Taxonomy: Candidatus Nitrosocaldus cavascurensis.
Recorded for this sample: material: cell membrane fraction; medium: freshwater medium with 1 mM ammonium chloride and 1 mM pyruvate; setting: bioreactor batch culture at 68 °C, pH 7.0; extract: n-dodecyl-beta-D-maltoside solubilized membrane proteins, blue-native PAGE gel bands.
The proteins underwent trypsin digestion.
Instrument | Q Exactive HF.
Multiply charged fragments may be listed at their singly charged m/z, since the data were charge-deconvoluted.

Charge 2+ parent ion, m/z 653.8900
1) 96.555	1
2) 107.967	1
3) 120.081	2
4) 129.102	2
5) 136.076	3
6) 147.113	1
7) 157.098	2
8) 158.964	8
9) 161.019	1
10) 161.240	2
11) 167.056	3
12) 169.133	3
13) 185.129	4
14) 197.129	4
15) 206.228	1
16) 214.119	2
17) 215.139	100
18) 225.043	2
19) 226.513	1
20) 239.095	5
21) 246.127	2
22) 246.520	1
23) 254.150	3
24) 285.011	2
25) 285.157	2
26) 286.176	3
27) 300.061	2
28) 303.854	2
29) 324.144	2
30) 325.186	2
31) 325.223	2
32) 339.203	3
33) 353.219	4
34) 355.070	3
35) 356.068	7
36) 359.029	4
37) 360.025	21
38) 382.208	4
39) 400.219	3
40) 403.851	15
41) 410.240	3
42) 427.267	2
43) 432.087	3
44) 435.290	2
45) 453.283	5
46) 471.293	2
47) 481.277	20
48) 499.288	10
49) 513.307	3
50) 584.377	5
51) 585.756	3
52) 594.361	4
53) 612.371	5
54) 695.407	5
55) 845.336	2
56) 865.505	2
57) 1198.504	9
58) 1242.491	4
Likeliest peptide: LAITGGVPVGVGAPV, probability 0.99
Modifications: none | Error: -0.1 ppm | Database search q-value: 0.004 | Measured neutral mass: 1305.765 Da | Cleavage: one end was not made by the enzyme | Stretches of unproven order: L1-A2, I3-G6, P8-V9, V11-G12, P14-V15
Annotated peaks:
- internal GV-CO, 129.102
- internal GV, 157.098
- b2, 185.129
- y2-H2O, 197.129
- internal GGV, 214.119
- y2, 215.139
- internal GVP, 254.150
- internal GVGA, 285.157
- y3, 286.176
- y4-H2O, 325.186
- internal GVPV, 353.219
- internal PVGVG, 410.240
- internal PVGVGA, 481.277
- y6, 499.288
- b6, 513.307
- a7, 584.377
- b7-H2O, 594.361
- b7, 612.371
- y8, 695.407
- b10, 865.505